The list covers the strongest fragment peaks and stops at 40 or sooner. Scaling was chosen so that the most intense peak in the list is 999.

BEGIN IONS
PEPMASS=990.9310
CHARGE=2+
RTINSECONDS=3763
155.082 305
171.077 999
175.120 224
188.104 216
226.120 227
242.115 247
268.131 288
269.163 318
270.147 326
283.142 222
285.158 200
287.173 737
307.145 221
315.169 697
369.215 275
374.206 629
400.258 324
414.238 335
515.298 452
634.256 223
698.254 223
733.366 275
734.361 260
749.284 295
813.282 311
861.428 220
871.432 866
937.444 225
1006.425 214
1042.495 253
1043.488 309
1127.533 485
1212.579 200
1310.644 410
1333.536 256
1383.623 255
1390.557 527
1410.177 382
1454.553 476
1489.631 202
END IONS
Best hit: GSGIIVGPDDSAVDM[Oxidation]DEC[Carbamidomethyl]K
Reliability: 80%
Other candidates: something else - 20%
Peak labels: 307.145 (y(2)), 698.254 (y(5)), 813.282 (y(6)), 1454.553 (y(13)), 315.169 (b(4)), 634.256 (y(5)-CH4SO), 749.284 (y(6)-CH4SO), 1006.425 (y(9)-CH4SO), 1333.536 (y(12)-CH4SO), 1390.557 (y(13)-CH4SO), 1489.631 (y(14)-CH4SO), 287.173 (a(4))

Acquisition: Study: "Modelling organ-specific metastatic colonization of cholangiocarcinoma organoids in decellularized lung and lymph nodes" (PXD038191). The material is from Homo sapiens. Recorded for this sample: material: decellularized lung tissue. Proteins were subjected to digestion with trypsin. The spectra come from Orbitrap Fusion Lumos, and fragmentation was by HCD.